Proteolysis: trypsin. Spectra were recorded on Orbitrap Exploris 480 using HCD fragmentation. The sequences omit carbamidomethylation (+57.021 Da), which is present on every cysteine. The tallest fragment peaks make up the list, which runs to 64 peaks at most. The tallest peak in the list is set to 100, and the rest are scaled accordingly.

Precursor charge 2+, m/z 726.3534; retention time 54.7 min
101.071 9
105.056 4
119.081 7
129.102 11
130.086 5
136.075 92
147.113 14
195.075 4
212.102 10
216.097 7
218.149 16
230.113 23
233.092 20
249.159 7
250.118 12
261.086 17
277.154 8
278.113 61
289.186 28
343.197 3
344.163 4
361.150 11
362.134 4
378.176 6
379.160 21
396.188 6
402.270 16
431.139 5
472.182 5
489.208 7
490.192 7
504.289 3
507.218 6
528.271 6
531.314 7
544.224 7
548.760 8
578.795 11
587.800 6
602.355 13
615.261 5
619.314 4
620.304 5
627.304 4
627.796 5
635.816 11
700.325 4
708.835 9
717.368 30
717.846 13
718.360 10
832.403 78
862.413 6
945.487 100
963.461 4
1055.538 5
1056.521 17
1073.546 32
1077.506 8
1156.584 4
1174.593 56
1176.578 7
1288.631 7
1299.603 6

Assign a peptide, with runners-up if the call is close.
YNTQLDDAEIAAK 99%

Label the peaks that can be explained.
- 101.071: imm. Q
- 129.102: y1-H2O
- 130.086: y1-NH3
- 136.075: imm. Y
- 147.113: y1
- 212.102: int(TQ-H2O)
- 216.097: int(NT)
- 218.149: y2
- 230.113: int(TQ)
- 250.118: a2
- 261.086: b2-NH3
- 278.113: b2
- 289.186: y3
- 343.197: int(TQL)
- 361.150: b3-H2O
- 362.134: b3-NH3
- 379.160: b3
- 402.270: y4
- 431.139: int(DDAE)
- 489.208: b4-H2O
- 490.192: b4-NH3
- 507.218: b4
- 528.271: y10-H2O^2
- 531.314: y5
- 578.795: y11-H2O^2
- 587.800: y11^2
- 602.355: y6
- 620.304: b5
- 635.816: y12-H2O^2
- 717.846: precursor-NH3^2
- 832.403: y8
- 945.487: y9
- 1055.538: y10-H2O
- 1056.521: y10-NH3
- 1073.546: y10
- 1156.584: y11-H2O
- 1174.593: y11
- 1288.631: y12

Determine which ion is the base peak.
The signal at m/z 945.487 corresponds to y9, namely the last 9 residues (LDDAEIAAK), charge 1+.